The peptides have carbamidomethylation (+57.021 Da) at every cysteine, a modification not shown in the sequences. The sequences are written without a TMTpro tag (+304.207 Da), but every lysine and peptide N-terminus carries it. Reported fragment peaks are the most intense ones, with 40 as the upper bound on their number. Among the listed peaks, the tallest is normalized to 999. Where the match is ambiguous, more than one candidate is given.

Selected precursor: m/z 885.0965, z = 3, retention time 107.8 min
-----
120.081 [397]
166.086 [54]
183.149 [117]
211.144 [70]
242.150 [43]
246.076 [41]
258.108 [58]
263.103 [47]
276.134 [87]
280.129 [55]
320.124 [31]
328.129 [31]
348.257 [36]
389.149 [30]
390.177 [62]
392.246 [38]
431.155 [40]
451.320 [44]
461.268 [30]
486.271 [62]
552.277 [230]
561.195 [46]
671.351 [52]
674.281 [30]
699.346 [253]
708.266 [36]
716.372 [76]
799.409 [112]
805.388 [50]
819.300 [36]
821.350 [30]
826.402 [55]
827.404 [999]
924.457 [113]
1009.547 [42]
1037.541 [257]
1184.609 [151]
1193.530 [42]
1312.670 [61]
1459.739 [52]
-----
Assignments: 166.086 is y1+ +F; 280.129 is y2+ +N; 392.246 is b1+ +S; 552.277 is b2+ +C; 699.346 is b3+ +F; 827.404 is b4+ +Q; 924.457 is b5+ +P; 1037.541 is b6+ +L; 1184.609 is b7+ +F; 1312.670 is b8+ +Q; 1459.739 is b9+ +F; 263.103 is y2-NH3+; 390.177 is y3-H2O+; 671.351 is a3+; 799.409 is a4+; 1009.547 is a6+; 183.149 is int(PL-CO); 211.144 is int(PL); 242.150 is int(IQ); 258.108 is int(QE); 276.134 is int(FQ); 320.124 is int(FGD); 389.149 is int(MQE); 486.271 is int(FQPL); 120.081 is imm(F)
Peptide call: SCFQPLFQFGDMQEIIQNF
Est. probability: 99%
Monoisotopic mass: 2652.2677 Da | Precursor error: -0.0 ppm | Intensity explained: 85% | Backbone bonds with an ion: 11 of 18 | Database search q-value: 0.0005 | Protein's organism: Rattus norvegicus | Peptide ends: one end was not made by the enzyme

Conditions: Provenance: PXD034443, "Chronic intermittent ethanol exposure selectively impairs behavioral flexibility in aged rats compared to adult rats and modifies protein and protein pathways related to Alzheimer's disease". Sample: Rattus norvegicus. Recorded for this sample: material: hippocampus; time: young adult (8 weeks old at start); tmt mix: ethanol gavage and water gavage rats; fraction: 10. Proteins were proteolysed with trypsin. Measured on Q Exactive HF.